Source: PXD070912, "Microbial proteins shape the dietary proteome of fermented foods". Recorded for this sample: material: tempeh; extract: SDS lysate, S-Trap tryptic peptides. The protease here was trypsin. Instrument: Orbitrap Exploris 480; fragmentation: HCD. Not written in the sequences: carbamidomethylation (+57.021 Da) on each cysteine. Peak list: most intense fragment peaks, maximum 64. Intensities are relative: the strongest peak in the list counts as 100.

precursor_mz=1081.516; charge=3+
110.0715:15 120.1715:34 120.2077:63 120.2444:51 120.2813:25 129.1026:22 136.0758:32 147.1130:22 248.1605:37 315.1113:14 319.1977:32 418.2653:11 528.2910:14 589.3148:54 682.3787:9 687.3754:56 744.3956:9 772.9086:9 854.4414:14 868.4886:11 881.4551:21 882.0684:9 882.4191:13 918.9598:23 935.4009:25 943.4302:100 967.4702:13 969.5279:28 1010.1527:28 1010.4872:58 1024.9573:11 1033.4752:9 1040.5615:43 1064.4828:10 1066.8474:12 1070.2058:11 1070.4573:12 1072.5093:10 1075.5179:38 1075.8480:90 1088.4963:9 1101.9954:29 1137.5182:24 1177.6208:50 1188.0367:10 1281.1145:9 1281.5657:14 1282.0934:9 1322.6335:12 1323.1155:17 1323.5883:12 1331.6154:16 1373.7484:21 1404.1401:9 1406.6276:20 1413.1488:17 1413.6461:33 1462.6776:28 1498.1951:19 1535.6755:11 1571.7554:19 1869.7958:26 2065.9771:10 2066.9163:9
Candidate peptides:
1) VDEYGNVERQTDEYGNPVHATSVTYVATK (99%)
PTMs: none; Formula: C140H212N38O51; Theoretical neutral mass: 3241.5164 Da; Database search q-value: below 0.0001; Observed mass: 3241.526 Da; Order not fixed by the main ion series: V1-D2, E3-D12, P17-V18, S22-V23
Annotated peaks:
y1 +K: 147.1130
y2 +T: 248.1605
y3 +A: 319.1977
y4 +V: 418.2653
y6 +TY: 682.3787
y8 +SV: 868.4886
y9 +T: 969.5279
y10 +A: 1040.5615
y11 +H: 1177.6208
y11 2+: 589.3148
y13 +PV: 1373.7484
y13 2+: 687.3754
y14 2+ +N: 744.3956
y15 2+ +G: 772.9086
y16 2+ +Y: 854.4414
y17 2+ +E: 918.9598
y27 3+: 1010.1527
b12: 1406.6276
b13 +E: 1535.6755
b16 +YGN: 1869.7958
b16 2+: 935.4009
b18 2+ +PV: 1033.4752
b19 2+ +H: 1101.9954
b20 2+ +A: 1137.5182
b21 2+ +T: 1188.0367
b24 2+ +SVT: 1331.6154
b25 2+ +Y: 1413.1488
b26 2+ +V: 1462.6776
b27 2+ +A: 1498.1951
y1-H2O: 129.1026
y18-H2O 2+: 967.4702
b18-NH3 2+: 1024.9573
b24-NH3 2+: 1323.1155
b25-H2O 2+: 1404.1401
prec-H2O 3+: 1075.5179
prec-NH3 3+: 1075.8480
Imm-H: 110.0715
Imm-Y: 136.0758
y27 3+ isotope: 1010.4872
b25 2+ isotope: 1413.6461